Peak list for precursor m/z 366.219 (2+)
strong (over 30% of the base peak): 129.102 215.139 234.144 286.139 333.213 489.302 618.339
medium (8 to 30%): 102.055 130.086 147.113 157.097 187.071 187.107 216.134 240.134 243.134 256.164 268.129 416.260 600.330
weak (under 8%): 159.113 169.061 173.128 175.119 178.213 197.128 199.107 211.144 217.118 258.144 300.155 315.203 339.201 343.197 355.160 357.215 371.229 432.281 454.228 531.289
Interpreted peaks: {"E immonium": 102.06, "y1-H2O": 129.10, "y1-NH3": 130.09, "y1": 147.11, "int. GV": 157.10, "int. VS-CO": 159.11, "int. EG-H2O": 169.06, "int. EG": 187.07, "int. VS": 187.11, "a2": 215.14, "y2-H2O": 216.13, "y2-NH3": 217.12, "y2": 234.14, "b2": 243.13, "int. GVV": 256.16, "int. EGV-H2O": 268.13, "int. EGV": 286.14, "b3": 300.16, "y3-H2O": 315.20, "y3": 333.21, "int. GVVS": 343.20, "prec-H2O²⁺": 357.22, "y4": 432.28, "y5": 489.30, "y6-H2O": 600.33, "y6": 618.34}
Top candidate: LEGVVSK (99%)
Mods: none
Chemical formula: C32H58N8O11
Intensity explained: 89%
Backbone bonds with an ion: 6 of 6
Measured neutral mass: 730.423 Da
Order not fixed by the main ion series: none

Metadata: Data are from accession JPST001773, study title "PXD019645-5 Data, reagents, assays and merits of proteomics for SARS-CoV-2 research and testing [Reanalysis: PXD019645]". Protein digestion was performed with trypsin. Mass spectrometer used: Orbitrap Fusion Lumos.